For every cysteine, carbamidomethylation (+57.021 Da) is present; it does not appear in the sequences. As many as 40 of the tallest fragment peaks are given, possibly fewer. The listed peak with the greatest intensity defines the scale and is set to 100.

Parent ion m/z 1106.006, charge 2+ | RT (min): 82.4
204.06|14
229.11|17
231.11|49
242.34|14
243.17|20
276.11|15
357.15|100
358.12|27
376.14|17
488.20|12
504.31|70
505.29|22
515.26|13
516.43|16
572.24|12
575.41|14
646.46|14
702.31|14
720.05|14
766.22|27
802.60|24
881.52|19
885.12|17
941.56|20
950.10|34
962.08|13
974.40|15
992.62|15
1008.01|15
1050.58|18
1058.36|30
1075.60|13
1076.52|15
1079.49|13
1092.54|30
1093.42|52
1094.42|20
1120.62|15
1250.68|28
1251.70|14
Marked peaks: 357.15 b3; 504.31 b4; 231.11 y2; 1092.54 y9; 1250.68 y11; 358.12 b3 isotope; 505.29 b4 isotope; 229.11 b2; 646.46 y5; 575.41 a5; 1251.70 y11 isotope; 515.26 y4
Peptide candidates:
* DIQFVEAGTGTPDSFMRQPD (confidence 90%)
Modifications: none; Elemental formula: C95H143N25O34S; Calculated mass: 2209.9950 Da; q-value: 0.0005; Precursor neutral mass: 2209.997 Da

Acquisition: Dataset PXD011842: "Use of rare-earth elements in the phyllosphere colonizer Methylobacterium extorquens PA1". In terms of species, the sample is from Methylorubrum extorquens PA1. Sample conditions: strain: PA1; material: bacterial cells; setting: in planta (Arabidopsis thaliana phyllosphere). The peptides result from digestion with trypsin. MS/MS on Orbitrap Fusion, fragmentation by HCD. Fragment m/z values are accurate only to about 0.5.